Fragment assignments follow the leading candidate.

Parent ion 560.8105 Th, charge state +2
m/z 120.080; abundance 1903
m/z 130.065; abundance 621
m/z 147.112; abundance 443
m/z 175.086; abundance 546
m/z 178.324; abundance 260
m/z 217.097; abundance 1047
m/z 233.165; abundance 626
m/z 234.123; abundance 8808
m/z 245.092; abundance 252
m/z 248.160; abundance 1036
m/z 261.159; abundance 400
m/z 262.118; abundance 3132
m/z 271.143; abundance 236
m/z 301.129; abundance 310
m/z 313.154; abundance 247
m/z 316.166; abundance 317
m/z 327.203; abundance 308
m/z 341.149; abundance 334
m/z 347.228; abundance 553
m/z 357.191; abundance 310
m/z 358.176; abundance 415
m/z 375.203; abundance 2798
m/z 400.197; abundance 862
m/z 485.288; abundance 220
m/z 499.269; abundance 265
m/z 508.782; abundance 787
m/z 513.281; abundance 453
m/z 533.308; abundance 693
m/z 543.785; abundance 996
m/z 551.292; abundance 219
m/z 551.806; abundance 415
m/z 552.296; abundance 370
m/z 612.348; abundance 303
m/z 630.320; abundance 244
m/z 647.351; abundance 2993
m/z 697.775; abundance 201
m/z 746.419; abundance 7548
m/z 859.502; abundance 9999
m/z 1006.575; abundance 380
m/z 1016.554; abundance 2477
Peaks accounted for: y7 (859.50), a2 (234.12), y6 (746.42), b2 (262.12), y5 (647.35), b3 (375.20), Imm-F (120.08), y2 (248.16), int(VNW) (400.20), y4 (533.31), int(FL-CO) (233.17), y3 (347.23), int(LVNW) (513.28), y1 (147.11), b3-NH3 (358.18), p-H2O 2+ (551.81), int(FL) (261.16), y8 (1006.58), p-NH3 2+ (552.30), int(NW) (301.13), b3-H2O (357.19), int(LVN) (327.20), int(VNWV) (499.27), b2-NH3 (245.09), y5-NH3 (630.32)
Best hit: NFLVNWVTK
How sure: firm, 99%
Alternative assignments: nothing close
Cleavages seen: 8 of 8
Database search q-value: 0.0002
Protein: BY PROTMAP: gi|472588285|gb|EMS25757.1| Globin domain containing protein [Rhodosporidium toruloides NP11] gi|647396072|emb|CDR38094.1| RHTO0S03e03400g1_1 [Rhodosporidium toruloides] (FGENESH: predicted gene_8.174, A0A0K3CHN7)
Location: 104-112
Taxon: Rhodotorula toruloides
Measured neutral mass: 1119.606 Da
Order not fixed by the main ion series: none

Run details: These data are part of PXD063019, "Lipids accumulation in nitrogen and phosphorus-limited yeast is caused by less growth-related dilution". Species in the dataset: Yarrowia lipolytica and Rhodotorula toruloides. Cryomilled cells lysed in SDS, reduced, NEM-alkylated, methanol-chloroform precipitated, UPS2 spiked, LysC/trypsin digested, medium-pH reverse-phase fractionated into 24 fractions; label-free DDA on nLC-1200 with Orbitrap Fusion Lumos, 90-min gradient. Conditions of this sample: strain: IFO0880; material: cells; method: label-free data-dependent acquisition, Orbitrap Fusion Lumos. For digestion, trypsin was used. Fragmentation used: HCD.